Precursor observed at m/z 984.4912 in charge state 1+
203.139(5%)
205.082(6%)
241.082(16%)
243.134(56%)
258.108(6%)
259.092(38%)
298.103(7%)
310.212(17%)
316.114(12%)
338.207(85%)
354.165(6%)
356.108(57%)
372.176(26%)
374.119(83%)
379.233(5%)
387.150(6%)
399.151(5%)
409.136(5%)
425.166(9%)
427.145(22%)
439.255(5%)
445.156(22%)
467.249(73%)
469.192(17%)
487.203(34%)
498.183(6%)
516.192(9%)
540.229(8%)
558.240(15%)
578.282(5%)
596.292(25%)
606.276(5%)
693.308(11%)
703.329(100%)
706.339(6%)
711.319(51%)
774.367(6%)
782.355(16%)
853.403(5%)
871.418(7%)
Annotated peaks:
- 203.14: y2
- 338.21: b3
- 467.25: b4
- 596.29: b5
- 711.32: b6
- 782.36: b7
- 578.28: b5-18
- 693.31: b6-18
- 310.21: a3
- 439.26: a4
- 258.11: int(DAA)
- 298.10: int(EDA-18)
- 316.11: int(EDA)
- 354.17: int(IEE-18)
- 356.11: int(EED-18)
- 372.18: int(IEE)
- 374.12: int(EED)
- 387.15: int(EDAA)
- 445.16: int(EEDA)
- 487.20: int(IEED)
Proposed sequence: (pyro)-QIIEEDAAL
P(correct): 99%
Modifications: cyclisation to pyroglutamate on the N-terminus | Calculated mass: 983.4811 Da | Error: +2.8 ppm | Share of listed intensity explained: 62% | Backbone bonds with an ion: 5 of 8 | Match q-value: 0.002 | Protein match: Ribosome biogenesis protein BRX1 homolog (BRIX1, Q8TDN6) | Protein positions: 221-229 | Observed mass: 983.484 Da | Order not fixed by the main ion series: Q1-I3, A8-L9

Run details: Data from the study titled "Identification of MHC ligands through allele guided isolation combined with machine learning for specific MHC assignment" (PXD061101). Organism(s): Homo sapiens. Recorded for this sample: strain: LP-1; material: cell line MHC class I immunopeptides; extract: 20% acetonitrile C18 elution. Digestion: none; peptides measured without protease treatment. For these measurements the instrument was Q Exactive and fragmentation was done by HCD.